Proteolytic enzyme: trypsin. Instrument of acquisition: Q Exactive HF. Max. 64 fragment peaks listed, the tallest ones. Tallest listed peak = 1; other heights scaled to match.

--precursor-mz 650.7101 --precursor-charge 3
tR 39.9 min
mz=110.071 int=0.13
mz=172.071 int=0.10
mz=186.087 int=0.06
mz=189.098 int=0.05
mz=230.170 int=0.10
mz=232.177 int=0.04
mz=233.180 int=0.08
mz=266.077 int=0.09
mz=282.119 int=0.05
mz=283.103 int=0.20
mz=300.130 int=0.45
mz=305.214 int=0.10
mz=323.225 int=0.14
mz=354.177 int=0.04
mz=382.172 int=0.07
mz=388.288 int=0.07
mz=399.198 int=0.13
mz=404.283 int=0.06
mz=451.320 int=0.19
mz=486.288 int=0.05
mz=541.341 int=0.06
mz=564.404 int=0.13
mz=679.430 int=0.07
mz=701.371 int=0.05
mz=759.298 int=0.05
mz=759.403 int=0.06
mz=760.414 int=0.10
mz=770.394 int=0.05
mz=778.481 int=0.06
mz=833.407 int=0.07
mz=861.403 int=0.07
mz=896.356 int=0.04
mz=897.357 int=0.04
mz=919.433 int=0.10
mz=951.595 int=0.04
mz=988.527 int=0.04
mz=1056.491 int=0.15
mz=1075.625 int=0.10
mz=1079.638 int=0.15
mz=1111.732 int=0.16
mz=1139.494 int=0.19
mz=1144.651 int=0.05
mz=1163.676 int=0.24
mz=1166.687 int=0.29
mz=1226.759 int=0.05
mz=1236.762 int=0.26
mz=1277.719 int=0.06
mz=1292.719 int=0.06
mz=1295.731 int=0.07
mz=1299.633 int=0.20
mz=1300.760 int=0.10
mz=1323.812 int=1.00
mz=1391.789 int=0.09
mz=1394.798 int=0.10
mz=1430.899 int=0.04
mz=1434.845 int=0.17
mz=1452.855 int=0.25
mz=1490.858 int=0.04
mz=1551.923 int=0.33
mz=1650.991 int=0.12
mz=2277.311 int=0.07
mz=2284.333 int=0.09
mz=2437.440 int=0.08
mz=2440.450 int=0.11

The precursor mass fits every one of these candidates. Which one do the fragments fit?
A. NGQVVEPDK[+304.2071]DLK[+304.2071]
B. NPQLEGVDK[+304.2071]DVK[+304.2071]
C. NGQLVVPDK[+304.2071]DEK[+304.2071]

Option A. Matched ions (b and y): 12 for A, 1 for B and 4 for C.

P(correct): 99%
Peak labels:
b2	172.071
internal GQ	186.087
b3-H2O	282.119
b3-NH3	283.103
b3	300.130
cleaved tag	305.214
b4-NH3	382.172
b4	399.198
y1	451.320
y2	564.404
y3	679.430
internal PDK[+304.2071]D	760.414
y4	1111.732
y5	1226.759
y6	1323.812
y7-H2O	1434.845
y7	1452.855
y8	1551.923
y9	1650.991